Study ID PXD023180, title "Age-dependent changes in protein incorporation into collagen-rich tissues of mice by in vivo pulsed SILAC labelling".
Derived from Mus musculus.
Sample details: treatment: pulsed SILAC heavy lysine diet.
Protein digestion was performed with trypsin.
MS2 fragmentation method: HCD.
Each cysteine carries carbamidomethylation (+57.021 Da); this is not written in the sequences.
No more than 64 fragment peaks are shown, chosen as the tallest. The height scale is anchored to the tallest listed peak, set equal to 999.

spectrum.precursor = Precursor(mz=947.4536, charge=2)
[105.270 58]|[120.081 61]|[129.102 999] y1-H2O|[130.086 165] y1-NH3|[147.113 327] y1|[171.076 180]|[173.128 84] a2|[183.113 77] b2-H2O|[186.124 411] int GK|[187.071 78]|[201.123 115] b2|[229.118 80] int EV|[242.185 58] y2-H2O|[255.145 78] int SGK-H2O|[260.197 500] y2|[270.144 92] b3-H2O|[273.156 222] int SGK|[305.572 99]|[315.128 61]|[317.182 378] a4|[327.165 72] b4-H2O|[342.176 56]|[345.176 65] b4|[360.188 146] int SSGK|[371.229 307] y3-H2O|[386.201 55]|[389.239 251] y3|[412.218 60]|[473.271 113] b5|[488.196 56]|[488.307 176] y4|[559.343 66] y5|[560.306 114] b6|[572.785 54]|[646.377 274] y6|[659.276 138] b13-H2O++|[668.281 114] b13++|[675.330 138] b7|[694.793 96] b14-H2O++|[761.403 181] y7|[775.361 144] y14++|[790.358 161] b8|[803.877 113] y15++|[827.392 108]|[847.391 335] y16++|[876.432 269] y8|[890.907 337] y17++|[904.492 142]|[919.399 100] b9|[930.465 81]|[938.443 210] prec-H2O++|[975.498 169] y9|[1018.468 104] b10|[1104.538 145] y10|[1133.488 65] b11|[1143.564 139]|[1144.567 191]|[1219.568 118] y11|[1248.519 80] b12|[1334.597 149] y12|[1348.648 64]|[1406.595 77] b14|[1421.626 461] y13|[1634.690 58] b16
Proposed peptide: ISSGKSDDEVDDSAVELK
Confidence: 0.99
Modifications: none
Chemical formula: C77H128N20O35
Precursor mass error: +4.0 ppm
Explained intensity: 85%
Bond coverage: 17 of 17
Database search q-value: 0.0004
Source protein: Collagen alpha-3(VI) chain (Col6a3, E9PWQ3)
Location: 1340-1357
Observed mass: 1892.893 Da
Cleavage: one end was not made by the enzyme
Order not fixed by the main ion series: none